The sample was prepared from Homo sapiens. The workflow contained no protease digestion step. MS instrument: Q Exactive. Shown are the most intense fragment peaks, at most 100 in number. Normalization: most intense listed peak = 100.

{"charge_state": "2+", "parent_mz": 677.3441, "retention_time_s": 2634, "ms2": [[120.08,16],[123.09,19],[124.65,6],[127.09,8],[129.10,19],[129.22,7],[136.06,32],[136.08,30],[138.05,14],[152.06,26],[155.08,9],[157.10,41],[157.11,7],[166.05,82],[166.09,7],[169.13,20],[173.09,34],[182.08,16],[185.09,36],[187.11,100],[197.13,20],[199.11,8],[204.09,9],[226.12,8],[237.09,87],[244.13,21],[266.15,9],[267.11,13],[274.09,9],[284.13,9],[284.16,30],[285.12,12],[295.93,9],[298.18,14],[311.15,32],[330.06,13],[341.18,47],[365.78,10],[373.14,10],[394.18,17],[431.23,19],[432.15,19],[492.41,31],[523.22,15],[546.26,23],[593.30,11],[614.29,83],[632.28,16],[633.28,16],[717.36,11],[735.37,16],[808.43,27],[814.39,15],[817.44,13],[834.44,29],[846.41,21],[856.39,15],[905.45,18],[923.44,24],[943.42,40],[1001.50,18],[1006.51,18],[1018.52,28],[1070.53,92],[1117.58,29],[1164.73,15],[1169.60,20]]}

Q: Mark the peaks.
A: y1 = 166.05, y2 = 237.09, y6 = 593.30, y8 = 808.43, y9 = 923.44, y10 = 1070.53, y11 = 1169.60, b2 = 185.09, b3 = 284.16, b4 = 431.23, b5 = 546.26, b9 = 905.45, b10 = 1018.52, b11 = 1117.58, y2-CH4SO = 173.09, b3-H2O = 266.15, b10-NH3 = 1001.50, a2 = 157.10, Imm-F = 120.08

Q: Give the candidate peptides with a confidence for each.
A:
1. SPVFDSKGSLVAM(ox) - very high

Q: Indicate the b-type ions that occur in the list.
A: b2, b3, b4, b5, b9, b10 and b11.